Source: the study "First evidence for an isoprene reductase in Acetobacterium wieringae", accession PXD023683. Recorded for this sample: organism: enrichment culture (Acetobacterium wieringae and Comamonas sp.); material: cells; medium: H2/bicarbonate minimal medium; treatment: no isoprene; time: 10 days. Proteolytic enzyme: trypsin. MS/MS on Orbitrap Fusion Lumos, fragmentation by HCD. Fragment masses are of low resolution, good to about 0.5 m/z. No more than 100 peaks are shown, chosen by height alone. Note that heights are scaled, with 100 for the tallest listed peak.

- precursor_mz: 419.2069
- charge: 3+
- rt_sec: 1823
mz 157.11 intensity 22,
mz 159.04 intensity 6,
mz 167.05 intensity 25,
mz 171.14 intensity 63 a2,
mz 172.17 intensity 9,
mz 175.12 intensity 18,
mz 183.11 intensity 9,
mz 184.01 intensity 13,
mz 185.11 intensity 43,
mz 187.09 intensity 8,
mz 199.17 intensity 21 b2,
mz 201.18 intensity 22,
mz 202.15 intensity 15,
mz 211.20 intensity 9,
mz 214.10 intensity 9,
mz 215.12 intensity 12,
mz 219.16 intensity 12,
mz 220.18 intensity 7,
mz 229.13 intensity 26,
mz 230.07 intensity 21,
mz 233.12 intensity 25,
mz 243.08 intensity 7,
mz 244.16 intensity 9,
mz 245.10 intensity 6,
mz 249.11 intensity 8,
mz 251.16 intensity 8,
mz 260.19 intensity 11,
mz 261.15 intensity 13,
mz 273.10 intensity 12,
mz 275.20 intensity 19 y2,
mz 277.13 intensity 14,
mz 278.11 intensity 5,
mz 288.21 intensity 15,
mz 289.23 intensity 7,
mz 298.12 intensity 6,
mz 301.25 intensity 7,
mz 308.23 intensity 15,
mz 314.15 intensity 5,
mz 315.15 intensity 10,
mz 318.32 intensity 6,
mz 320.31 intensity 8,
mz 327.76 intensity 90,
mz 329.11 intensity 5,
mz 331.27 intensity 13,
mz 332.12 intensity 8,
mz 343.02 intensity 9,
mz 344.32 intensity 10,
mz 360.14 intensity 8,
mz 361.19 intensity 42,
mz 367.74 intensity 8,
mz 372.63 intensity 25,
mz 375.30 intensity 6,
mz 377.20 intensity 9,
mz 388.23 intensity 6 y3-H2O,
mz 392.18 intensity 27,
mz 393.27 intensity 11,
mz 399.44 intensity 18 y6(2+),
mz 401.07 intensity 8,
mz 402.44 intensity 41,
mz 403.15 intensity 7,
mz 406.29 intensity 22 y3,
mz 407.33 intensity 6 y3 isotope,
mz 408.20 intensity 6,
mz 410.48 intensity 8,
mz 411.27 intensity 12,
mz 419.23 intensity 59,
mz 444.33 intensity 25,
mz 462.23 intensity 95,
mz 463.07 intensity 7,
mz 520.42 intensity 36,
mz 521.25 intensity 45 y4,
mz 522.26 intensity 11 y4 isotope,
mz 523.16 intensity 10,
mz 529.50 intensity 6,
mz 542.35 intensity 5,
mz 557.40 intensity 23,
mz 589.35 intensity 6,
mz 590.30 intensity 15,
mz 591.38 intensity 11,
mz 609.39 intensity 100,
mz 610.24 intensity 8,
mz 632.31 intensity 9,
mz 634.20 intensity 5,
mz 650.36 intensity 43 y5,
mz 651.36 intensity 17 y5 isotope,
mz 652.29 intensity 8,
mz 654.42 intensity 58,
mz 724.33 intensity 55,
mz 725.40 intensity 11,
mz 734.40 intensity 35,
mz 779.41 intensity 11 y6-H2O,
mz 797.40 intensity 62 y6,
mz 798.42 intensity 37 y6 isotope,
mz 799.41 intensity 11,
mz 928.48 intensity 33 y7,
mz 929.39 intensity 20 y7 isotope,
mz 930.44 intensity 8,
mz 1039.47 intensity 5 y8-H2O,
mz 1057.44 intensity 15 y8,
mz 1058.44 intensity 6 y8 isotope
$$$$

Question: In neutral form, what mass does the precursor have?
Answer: The m/z less the proton mass (1.00728), all multiplied by 3, is 1254.599 Da.

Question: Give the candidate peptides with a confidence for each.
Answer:
  VVEMFEDMKK, 99%

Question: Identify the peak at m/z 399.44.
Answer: The peak at m/z 399.44 comes from y6(2+), that is, the last 6 residues (FEDMKK), charge 2+.